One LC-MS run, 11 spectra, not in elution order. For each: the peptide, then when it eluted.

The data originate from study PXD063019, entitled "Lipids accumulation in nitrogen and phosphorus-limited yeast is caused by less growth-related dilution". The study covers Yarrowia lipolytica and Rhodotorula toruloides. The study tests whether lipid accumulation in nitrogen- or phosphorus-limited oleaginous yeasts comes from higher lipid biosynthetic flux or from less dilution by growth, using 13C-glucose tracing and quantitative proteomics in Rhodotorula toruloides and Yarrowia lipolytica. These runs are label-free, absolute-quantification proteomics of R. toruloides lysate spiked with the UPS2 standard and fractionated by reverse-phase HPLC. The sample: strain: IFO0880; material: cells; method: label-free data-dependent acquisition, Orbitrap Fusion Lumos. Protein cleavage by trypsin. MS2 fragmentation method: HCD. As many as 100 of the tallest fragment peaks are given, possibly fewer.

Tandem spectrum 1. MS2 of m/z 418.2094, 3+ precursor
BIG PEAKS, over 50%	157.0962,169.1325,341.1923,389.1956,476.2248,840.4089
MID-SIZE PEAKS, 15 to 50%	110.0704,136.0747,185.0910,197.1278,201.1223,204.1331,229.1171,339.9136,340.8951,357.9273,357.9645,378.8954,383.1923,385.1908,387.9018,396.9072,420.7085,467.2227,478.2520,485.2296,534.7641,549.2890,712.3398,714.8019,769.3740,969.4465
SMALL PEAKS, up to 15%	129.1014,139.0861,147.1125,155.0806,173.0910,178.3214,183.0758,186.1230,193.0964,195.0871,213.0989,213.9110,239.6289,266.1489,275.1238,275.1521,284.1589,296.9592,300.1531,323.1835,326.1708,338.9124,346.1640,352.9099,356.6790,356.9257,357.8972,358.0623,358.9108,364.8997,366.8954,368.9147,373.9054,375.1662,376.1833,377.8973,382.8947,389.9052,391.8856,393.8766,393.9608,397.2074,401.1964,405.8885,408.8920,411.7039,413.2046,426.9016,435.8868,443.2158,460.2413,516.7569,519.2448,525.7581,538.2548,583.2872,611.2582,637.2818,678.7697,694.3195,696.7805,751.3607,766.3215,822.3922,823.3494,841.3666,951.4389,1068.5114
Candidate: SPVEAGYAHHGK
P(correct): 90%
Peak labels: 389.1956: y11+++, 157.0962: a2, 476.2248: y9-H2O++, 840.4089: y8, 341.1923: y3, 169.1325: internal-PV-CO, 136.0747: imm(Y), 420.7085: y8++, 549.2890: y5, 201.1223: internal-VE-CO, 769.3740: y7, 185.0910: b2, 534.7641: y10++, 485.2296: y9++, 229.1171: internal-VE, 385.1908: y7++, 110.0704: imm(H), 969.4465: y9, 478.2520: y4, 204.1331: y2, 197.1278: internal-PV, 712.3398: y6, 275.1238: internal-HH, 284.1589: b3, 129.1014: y1-H2O, 356.6790: y6++, 326.1708: internal-PVE, 583.2872: y11++, 239.6289: y4++, 397.2074: internal-PVEA, 275.1521: y5++, 951.4389: y9-H2O, 323.1835: y3-H2O, 460.2413: y4-H2O, 525.7581: y10-H2O++, 195.0871: internal-HG, 1068.5114: y10, 346.1640: internal-AHH, 147.1125: y1, 266.1489: b3-H2O, 413.2046: b4, 300.1531: internal-VEA, 186.1230: y2-H2O
RT (min): 13.8

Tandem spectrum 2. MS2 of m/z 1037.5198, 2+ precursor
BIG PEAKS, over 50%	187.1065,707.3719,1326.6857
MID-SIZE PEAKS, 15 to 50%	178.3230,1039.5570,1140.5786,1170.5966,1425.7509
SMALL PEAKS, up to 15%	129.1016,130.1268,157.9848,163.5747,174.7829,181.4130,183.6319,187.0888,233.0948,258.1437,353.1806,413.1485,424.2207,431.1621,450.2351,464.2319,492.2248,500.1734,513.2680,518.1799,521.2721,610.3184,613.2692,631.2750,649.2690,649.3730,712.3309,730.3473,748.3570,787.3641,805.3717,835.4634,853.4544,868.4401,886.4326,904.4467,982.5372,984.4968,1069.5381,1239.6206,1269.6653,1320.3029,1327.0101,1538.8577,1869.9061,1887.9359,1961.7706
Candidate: EMSTSLVGVMGFKPPPSAAPA
P(correct): 99%
Peak labels: 707.3719: y8, 1326.6857: y14, 187.1065: y2, 1170.5966: y12, 1039.5570: y11, 1425.7509: y15, 521.2721: internal-PPPSAA, 835.4634: y9, 1887.9359: b19, 984.4968: b20-NH3++, 631.2750: b6-H2O, 610.3184: y7, 886.4326: b9-H2O, 1269.6653: y13, 904.4467: b9, 805.3717: b8, 787.3641: b8-H2O, 982.5372: y10, 748.3570: b7, 258.1437: y3, 424.2207: internal-PPSAA, 464.2319: internal-MGFK, 1538.8577: y16, 730.3473: b7-H2O, 431.1621: b4-H2O, 450.2351: internal-PPPSA, 1869.9061: b19-H2O, 513.2680: y6, 353.1806: internal-PPSA, 233.0948: a2
RT (min): 79.7

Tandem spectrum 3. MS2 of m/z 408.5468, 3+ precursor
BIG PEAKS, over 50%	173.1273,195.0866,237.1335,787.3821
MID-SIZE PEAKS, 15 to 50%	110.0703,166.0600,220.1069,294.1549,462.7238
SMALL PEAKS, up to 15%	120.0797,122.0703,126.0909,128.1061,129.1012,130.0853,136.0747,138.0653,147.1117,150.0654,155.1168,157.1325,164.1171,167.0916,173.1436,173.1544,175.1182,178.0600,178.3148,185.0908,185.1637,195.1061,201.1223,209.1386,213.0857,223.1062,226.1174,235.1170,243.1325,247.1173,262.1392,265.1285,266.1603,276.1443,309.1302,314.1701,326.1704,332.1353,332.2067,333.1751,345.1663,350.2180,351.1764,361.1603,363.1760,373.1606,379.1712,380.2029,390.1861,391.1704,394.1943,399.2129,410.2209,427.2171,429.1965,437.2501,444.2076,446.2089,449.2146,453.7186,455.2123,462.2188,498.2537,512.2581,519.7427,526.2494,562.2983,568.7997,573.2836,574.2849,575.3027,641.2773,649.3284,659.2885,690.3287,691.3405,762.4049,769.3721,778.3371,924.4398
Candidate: SLVHPDLEADK
P(correct): 99%
Peak labels: 787.3821: y7, 173.1273: a2, 237.1335: internal-VH, 110.0703: imm(H), 462.7238: y8++, 209.1386: internal-VH-CO, 575.3027: y5, 167.0916: y3++, 641.2773: internal-PDLEAD, 333.1751: y3, 512.2581: y9++, 201.1223: b2, 394.1943: y7++, 147.1117: y1, 690.3287: y6, 350.2180: internal-LVH, 455.2123: internal-PDLE, 453.7186: y8-H2O++, 462.2188: y4, 213.0857: internal-PD, 526.2494: internal-PDLEA, 129.1012: y1-H2O, 262.1392: y2, 769.3721: y7-H2O, 326.1704: internal-PDL, 568.7997: y10++, 130.0853: y1-NH3, 444.2076: y4-H2O, 649.3284: b6, 924.4398: y8, 235.1170: internal-HP, 437.2501: b4, 449.2146: internal-VHPD, 243.1325: internal-LE, 429.1965: internal-DLEA, 185.0908: internal-PD-CO, 314.1701: internal-LEA
RT (min): 37.0

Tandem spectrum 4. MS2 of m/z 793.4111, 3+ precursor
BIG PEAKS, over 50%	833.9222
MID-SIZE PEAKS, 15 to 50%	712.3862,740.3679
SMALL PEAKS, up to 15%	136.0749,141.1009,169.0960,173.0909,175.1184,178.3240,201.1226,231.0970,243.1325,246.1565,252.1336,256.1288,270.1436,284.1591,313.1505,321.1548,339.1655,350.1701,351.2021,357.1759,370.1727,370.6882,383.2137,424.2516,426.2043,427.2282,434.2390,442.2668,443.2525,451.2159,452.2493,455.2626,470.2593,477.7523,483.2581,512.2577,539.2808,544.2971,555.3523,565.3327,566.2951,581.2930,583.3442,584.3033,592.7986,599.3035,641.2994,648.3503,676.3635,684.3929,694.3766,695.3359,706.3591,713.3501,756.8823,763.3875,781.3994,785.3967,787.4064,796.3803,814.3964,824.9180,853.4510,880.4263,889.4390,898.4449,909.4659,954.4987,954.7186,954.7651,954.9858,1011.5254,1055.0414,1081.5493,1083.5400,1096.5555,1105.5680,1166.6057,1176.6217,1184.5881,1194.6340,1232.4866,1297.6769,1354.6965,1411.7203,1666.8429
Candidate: PATSILEPGTGGLTETLVEEHAR
P(correct): 99%
Peak labels: 833.9222: y16++, 740.3679: y6, 712.3862: b7, 1184.5881: y10, 889.4390: y17-H2O++, 954.4987: y8, 641.2994: y5, 954.9858: y18++, 898.4449: y17++, 824.9180: y16-H2O++, 452.2493: b5-H2O, 853.4510: y7, 1083.5400: y9, 787.4064: p-H2O+++, 583.3442: b6, 270.1436: b3, 470.2593: b5, 694.3766: b7-H2O, 169.0960: b2, 339.1655: b4-H2O, 512.2577: y4, 1105.5680: y21++, 1666.8429: y16, 1055.0414: y20++, 357.1759: b4, 1081.5493: b12, 1411.7203: y13, 1011.5254: y19++, 442.2668: a5, 1194.6340: b13, 141.1009: a2, 565.3327: b6-H2O, 383.2137: y3, 592.7986: y10++, 785.3967: y15++, 477.7523: y8++, 252.1336: b3-H2O, 483.2581: internal-PGTGGL, 1297.6769: y11, 1354.6965: y12, 706.3591: y13++, 427.2282: y7++, 684.3929: a7, 231.0970: internal-TE, 1176.6217: b13-H2O, 756.8823: y14++, 370.6882: y6++, 555.3523: a6, 243.1325: internal-LE, 443.2525: internal-SILE, 256.1288: internal-PGT, 1096.5555: y21-H2O++, 246.1565: y2, 313.1505: internal-PGTG, 321.1548: y5++, 370.1727: internal-PGTGG, 175.1184: y1, 173.0909: internal-AT, 201.1226: internal-SI
RT (min): 68.4

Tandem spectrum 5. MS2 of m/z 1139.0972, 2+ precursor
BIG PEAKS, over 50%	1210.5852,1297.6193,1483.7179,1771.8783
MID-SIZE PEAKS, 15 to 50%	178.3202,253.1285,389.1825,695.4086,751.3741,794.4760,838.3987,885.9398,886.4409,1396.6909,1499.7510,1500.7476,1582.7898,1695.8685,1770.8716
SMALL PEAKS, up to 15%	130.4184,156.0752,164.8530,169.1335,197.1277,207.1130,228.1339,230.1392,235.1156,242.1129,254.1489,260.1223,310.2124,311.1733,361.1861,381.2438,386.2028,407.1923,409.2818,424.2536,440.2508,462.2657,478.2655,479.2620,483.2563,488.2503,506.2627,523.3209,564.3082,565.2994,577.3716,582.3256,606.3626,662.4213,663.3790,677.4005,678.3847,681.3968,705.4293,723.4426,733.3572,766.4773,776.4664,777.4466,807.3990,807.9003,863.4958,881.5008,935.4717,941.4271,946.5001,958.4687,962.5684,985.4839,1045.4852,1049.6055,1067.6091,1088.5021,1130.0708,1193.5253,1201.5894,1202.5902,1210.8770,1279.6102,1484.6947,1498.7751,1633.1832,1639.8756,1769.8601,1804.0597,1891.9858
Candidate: ASLNPVLVSVSPQFSPSNSLPH
P(correct): 99%
Peak labels: 1483.7179: y14, 1297.6193: y12, 1210.5852: y11, 1582.7898: y15, 751.3741: y7, 794.4760: b8, 253.1285: y2, 1396.6909: y13, 1695.8685: y16, 838.3987: y8, 695.4086: b7, 946.5001: y18++, 863.4958: b9-H2O, 310.2124: internal-PVL, 582.3256: b6, 776.4664: b8-H2O, 1891.9858: y18, 409.2818: internal-PVLV, 565.2994: b6-NH3, 386.2028: b4, 678.3847: b7-NH3, 254.1489: b3-H2O, 962.5684: b10-H2O, 985.4839: y9, 424.2536: internal-LNPV, 766.4773: a8, 197.1277: internal-PV, 777.4466: b8-NH3, 881.5008: b9, 1049.6055: b11-H2O, 228.1339: internal-LN, 1067.6091: b11, 1279.6102: y12-H2O, 677.4005: b7-H2O, 733.3572: y7-H2O, 483.2563: b5, 169.1335: internal-PV-CO, 311.1733: internal-NPV, 564.3082: b6-H2O, 156.0752: y1
RT (min): 82.5

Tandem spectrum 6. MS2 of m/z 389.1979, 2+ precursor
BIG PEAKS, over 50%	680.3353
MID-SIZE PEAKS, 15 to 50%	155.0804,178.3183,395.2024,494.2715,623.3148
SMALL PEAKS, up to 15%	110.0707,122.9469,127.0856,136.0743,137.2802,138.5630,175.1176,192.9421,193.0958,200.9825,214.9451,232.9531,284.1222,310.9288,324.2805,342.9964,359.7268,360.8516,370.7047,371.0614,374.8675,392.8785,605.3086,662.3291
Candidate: PGEVGYR
P(correct): 99%
Peak labels: 680.3353: y6, 623.3148: y5, 494.2715: y4, 155.0804: b2, 395.2024: y3, 175.1176: y1, 284.1222: b3, 662.3291: y6-H2O, 136.0743: imm(Y), 127.0856: a2, 605.3086: y5-H2O
RT (min): 25.8

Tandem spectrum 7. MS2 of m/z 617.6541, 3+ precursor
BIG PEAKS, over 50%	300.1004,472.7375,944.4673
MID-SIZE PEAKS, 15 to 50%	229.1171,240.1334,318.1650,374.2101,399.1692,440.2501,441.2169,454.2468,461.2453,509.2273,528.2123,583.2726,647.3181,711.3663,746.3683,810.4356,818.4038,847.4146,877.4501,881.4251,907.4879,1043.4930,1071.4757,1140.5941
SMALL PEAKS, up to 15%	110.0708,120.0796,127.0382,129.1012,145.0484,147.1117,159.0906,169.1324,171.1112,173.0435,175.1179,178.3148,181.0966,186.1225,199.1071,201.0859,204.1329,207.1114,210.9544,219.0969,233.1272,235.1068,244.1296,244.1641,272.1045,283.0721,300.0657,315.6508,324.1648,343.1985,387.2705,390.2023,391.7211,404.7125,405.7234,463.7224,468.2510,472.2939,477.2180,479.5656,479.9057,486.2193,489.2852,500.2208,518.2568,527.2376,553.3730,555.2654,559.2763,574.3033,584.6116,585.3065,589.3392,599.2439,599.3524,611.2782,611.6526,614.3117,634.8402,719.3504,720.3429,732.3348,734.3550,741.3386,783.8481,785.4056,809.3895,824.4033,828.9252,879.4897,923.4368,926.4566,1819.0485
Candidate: PPSSVDKPVPTVEQGEGK
P(correct): 99%
Peak labels: 944.4673: y9, 472.7375: y9++, 440.2501: internal-VDKP, 454.2468: b9++, 711.3663: b7, 907.4879: b9, 847.4146: y8, 583.2726: b6, 877.4501: y17++, 746.3683: y7, 1140.5941: y11, 129.1012: y1-H2O, 828.9252: y16++, 404.7125: b8++, 186.1225: y2-H2O, 390.2023: y4, 585.3065: y17+++, 611.6526: p-H2O+++, 204.1329: y2, 926.4566: y9-H2O, 879.4897: a9, 614.3117: internal-PSSVDK, 486.2193: internal-PSSVD, 785.4056: y15++, 518.2568: y5, 147.1117: y1, 343.1985: internal-VDK, 634.8402: y12++
RT (min): 33.3

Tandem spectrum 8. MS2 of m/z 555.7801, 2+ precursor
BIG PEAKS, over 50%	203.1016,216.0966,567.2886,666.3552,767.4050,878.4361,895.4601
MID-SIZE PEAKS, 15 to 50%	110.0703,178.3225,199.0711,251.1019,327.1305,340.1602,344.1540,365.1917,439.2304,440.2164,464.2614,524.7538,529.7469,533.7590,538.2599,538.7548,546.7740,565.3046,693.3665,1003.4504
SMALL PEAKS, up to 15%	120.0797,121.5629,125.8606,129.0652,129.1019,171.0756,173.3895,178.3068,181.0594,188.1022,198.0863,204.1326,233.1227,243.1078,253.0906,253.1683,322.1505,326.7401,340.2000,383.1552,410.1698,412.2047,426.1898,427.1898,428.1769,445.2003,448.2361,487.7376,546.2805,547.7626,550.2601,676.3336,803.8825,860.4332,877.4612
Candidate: TNQTVNIHPS
P(correct): 99%
Peak labels: 767.4050: y7, 203.1016: y2, 567.2886: y5, 895.4601: y8, 666.3552: y6, 216.0966: b2, 878.4361: y8-NH3, 340.1602: y3, 546.7740: p-H2O++, 110.0703: imm(H), 439.2304: y8-H2O++, 365.1917: internal-NIH, 344.1540: b3, 327.1305: b3-NH3, 464.2614: internal-VNIH, 199.0711: b2-NH3, 877.4612: y8-H2O, 243.1078: internal-NQ, 322.1505: y3-H2O, 428.1769: b4-NH3, 427.1898: b4-H2O, 550.2601: y5-NH3, 445.2003: b4, 448.2361: y8++, 198.0863: b2-H2O, 188.1022: a2
RT (min): 26.6

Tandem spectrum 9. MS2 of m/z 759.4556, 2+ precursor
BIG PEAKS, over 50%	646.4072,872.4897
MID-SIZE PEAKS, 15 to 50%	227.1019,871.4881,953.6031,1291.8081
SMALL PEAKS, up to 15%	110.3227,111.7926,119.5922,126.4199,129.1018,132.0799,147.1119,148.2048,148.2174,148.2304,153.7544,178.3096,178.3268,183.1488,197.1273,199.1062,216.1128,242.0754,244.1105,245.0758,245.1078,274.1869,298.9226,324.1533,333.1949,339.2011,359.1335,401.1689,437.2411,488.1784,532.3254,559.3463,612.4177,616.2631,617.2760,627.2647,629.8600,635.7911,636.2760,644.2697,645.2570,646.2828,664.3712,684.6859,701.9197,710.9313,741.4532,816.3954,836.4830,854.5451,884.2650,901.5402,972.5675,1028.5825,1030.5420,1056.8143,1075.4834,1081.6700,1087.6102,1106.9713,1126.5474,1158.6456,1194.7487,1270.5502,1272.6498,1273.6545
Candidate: PEPLQVIERPVLK
P(correct): 99%
Peak labels: 646.4072: y11++, 1291.8081: y11, 953.6031: y8, 227.1019: b2, 1081.6700: y9, 854.5451: y7, 339.2011: internal-PLQ, 741.4532: y6, 199.1062: a2, 710.9313: y12++, 612.4177: y5, 197.1273: internal-PV, 664.3712: b6, 701.9197: y12-H2O++, 1194.7487: y10, 437.2411: b4, 147.1119: y1, 324.1533: b3, 532.3254: y9-H2O++, 629.8600: b11++, 129.1018: y1-H2O
RT (min): 68.0

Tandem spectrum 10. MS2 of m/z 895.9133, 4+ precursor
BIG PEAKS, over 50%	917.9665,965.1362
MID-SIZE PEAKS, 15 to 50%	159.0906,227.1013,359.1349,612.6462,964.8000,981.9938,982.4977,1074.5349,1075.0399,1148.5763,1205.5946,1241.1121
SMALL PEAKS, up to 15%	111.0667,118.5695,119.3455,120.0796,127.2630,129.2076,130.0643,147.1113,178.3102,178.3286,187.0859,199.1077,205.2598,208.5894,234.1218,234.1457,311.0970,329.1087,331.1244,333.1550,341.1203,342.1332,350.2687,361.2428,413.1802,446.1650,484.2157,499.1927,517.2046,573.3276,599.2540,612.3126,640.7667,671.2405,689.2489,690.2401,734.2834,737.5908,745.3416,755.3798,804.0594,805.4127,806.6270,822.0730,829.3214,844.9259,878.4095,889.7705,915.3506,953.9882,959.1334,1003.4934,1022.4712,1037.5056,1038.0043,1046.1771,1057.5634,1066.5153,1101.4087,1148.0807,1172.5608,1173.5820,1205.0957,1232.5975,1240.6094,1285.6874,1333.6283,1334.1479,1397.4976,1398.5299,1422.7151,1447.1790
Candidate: N[+0.9840]GWSAGDPEWANFGQGAPEVSHIDGSSPRPDTIK
P(correct): 98%
Peak labels: 917.9665: y17++, 1075.0399: y21++ isotope, 159.0906: imm(W), 982.4977: y19++ isotope, 981.9938: y19++, 1074.5349: y21++, 1241.1121: y24++ isotope, 964.8000: y27+++, 1148.5763: y22++ isotope, 612.6462: y17+++ isotope, 359.1349: b3, 1057.5634: y10, 689.2489: b7, 1240.6094: y24++, 331.1244: internal-SAGD, 499.1927: b5-H2O, 120.0796: imm(F), 612.3126: y17+++, 1148.0807: y22++, 446.1650: b4, 755.3798: y14++, 1038.0043: y20-NH3++ isotope, 1205.0957: y23++, 517.2046: b5, 484.2157: internal-PEWA, 1422.7151: y13, 413.1802: internal-PEW, 1333.6283: y25++, 1285.6874: y12, 915.3506: b9, 361.2428: y3, 573.3276: y5, 1101.4087: b10, 1037.5056: y20-NH3++, 671.2405: b7-H2O, 341.1203: b3-H2O, 147.1113: y1, 333.1550: internal-ANF
RT (min): 69.3

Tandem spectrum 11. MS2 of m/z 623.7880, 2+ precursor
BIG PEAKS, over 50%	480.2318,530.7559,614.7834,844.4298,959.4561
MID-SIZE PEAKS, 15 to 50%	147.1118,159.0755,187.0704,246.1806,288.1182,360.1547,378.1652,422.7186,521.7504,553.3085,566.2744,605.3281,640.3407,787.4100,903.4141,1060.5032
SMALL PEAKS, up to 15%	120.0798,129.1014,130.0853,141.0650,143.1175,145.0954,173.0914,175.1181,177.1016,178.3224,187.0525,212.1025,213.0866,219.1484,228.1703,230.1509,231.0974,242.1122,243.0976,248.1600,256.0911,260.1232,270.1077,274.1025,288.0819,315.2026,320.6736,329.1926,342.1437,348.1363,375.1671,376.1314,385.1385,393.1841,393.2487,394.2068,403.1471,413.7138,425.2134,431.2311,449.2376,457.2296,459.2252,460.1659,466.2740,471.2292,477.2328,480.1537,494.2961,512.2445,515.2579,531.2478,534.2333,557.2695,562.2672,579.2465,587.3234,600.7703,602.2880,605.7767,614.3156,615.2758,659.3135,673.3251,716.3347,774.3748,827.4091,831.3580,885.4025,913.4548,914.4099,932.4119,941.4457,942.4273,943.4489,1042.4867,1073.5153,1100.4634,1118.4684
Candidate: DATN[+0.9840]GFSSYRK
P(correct): 99%
Peak labels: 530.7559: y9++, 959.4561: y8, 480.2318: y8++, 844.4298: y7, 614.7834: p-H2O++, 422.7186: y7++, 640.3407: y5, 159.0755: a2, 187.0704: b2, 521.7504: y9-H2O++, 1060.5032: y9, 787.4100: y6, 566.2744: y10++, 288.1182: b3, 553.3085: y4, 147.1118: y1, 120.0798: imm(F), 129.1014: y1-H2O, 941.4457: y8-H2O, 270.1077: b3-H2O, 557.2695: y10-H2O++, 403.1471: b4, 466.2740: y3, 130.0853: y1-NH3, 942.4273: y8-NH3, 471.2292: y8-H2O++, 260.1232: a3, 615.2758: p-NH3++, 394.2068: y6++, 1042.4867: y9-H2O, 385.1385: b4-H2O, 274.1025: internal-TN[+0.9840]G, 1100.4634: b10, 173.0914: internal-AT, 413.7138: y7-H2O++, 460.1659: b5, 827.4091: y7-NH3, 256.0911: internal-TN[+0.9840]G-H2O, 320.6736: y5++, 145.0954: internal-AT-CO
RT (min): 24.2